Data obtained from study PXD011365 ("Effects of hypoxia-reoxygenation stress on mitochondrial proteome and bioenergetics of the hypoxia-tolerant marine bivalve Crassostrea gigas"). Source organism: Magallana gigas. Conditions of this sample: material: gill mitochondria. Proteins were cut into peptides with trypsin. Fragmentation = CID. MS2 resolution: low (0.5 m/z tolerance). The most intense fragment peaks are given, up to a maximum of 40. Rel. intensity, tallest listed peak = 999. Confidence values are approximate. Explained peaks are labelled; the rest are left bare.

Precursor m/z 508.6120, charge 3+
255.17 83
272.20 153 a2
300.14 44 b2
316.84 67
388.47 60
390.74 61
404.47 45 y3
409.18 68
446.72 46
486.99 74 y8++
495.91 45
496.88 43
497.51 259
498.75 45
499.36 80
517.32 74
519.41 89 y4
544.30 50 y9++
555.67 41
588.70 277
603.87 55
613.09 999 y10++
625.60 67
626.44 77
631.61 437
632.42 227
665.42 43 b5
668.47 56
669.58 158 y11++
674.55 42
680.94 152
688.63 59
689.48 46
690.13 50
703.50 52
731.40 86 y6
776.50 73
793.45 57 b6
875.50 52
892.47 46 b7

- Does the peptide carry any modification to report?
  No, none.

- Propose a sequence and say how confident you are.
  WIHDLQVIDKEK (almost certain)